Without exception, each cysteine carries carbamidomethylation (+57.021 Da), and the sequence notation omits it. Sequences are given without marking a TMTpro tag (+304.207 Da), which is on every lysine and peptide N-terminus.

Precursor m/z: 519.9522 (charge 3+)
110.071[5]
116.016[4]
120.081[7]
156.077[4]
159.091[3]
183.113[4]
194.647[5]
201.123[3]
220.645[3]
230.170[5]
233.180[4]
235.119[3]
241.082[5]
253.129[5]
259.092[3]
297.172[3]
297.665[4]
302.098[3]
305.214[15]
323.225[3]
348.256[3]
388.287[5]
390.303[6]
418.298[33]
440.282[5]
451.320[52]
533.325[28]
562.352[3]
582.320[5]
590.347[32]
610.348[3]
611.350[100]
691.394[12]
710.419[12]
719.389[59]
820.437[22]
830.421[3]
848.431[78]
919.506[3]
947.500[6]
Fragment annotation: 241.082 (int(EE-H2O)); 259.092 (int(EE)); 297.665 (y2-NH3 2+); 302.098 (int(DGE)); 305.214 (intact tag); 390.303 (a1); 418.298 (b1); 451.320 (y1); 533.325 (b2); 562.352 (a3); 590.347 (b3); 611.350 (y2); 691.394 (a4); 710.419 (y3); 719.389 (b4); 820.437 (a5); 830.421 (b5-H2O); 848.431 (b5); 919.506 (a6); 947.500 (b6)
Possible peptides:
- LDGEEVCK [high]
Theoretical neutral mass: 1556.8365 Da | Mass error: -1.1 ppm | Share of listed intensity explained: 85% | Cleavages seen: 7 of 7 | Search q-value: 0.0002 | From protein: Drebrin (Dbn1, Q07266) | Residues: 430-437 | Organism: Rattus norvegicus

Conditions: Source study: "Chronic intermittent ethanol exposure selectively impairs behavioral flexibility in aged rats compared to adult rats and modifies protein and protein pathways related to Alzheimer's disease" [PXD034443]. Origin (species): Rattus norvegicus. Sample details: material: hippocampus; time: aged (70 weeks old at start); tmt mix: ethanol gavage and water gavage rats; fraction: 17. Proteins were digested with trypsin. Measured on Q Exactive HF.